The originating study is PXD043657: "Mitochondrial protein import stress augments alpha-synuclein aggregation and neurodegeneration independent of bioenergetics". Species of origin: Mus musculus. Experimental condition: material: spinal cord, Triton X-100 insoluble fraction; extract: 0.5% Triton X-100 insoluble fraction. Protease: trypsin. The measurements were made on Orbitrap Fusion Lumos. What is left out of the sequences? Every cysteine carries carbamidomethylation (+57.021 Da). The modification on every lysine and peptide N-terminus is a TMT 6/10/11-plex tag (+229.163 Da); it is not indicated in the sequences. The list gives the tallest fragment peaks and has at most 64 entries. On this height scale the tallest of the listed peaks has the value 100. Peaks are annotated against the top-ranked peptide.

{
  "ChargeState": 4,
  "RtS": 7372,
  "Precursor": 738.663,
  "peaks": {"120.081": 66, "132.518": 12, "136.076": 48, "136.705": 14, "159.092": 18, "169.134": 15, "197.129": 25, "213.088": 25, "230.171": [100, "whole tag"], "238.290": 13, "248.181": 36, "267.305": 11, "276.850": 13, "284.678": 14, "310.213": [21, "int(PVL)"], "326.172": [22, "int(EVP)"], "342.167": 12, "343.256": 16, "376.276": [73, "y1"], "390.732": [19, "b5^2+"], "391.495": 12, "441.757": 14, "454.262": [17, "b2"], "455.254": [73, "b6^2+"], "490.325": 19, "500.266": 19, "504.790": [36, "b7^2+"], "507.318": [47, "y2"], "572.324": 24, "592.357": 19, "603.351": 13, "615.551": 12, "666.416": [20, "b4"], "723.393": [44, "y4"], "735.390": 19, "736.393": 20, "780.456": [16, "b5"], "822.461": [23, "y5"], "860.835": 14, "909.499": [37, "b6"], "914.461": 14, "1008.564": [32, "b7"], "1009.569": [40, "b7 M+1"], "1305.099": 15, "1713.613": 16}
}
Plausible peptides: {"SHLVNEVPVLASPDLLSEVSEMK": "90%"}
Formula: C125[13C]8H221N29[15N]2O41S
Intensity explained: 52%
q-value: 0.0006
Protein match: Ankyrin-2 (Ank2, Q8C8R3)
Residues: 1456-1478
Precursor neutral mass: 2950.623 Da